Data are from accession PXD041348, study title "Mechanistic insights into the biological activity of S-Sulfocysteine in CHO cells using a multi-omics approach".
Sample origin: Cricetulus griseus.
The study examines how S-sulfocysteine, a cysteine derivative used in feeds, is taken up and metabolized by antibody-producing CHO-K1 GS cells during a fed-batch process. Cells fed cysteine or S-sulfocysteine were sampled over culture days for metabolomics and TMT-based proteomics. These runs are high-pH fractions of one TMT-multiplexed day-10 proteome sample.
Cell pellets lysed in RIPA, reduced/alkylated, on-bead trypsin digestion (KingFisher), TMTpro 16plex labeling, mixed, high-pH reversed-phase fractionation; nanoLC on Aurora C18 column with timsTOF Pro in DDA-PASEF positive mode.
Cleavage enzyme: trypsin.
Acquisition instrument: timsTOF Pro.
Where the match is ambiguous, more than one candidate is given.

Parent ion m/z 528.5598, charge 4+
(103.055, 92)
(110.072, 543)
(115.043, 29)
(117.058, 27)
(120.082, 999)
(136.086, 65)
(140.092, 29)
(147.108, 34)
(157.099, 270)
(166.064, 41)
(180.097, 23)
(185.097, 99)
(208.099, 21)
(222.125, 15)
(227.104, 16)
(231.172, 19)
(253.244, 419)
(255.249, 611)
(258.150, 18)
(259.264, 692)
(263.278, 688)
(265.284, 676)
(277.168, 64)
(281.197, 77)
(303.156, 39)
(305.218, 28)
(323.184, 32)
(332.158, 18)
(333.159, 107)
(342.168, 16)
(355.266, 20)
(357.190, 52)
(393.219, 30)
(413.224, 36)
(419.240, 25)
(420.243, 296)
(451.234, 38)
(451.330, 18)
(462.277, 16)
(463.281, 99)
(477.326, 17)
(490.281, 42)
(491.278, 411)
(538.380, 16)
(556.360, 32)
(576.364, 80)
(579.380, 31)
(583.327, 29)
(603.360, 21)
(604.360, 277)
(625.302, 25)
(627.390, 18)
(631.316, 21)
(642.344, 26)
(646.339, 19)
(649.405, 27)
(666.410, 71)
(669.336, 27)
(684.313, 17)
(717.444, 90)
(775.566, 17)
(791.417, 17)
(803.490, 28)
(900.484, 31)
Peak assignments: immonium H 110.072, immonium F 120.082, int FPS 332.158, b1 420.243, a2 463.281, b2 491.278, a3 576.364, y2 579.380, b3 604.360, y3 666.410, int PSFIHS 669.336, b4 717.444
Candidates:
#1 (tmtpro)-DAILFPSFIHSQK(tmtpro) | 60%
#2 (tmtpro)-DALLFPSFIHSQK(tmtpro) | 35%
Leucine and isoleucine cannot be told apart here.
Precursor neutral mass: 2110.210 Da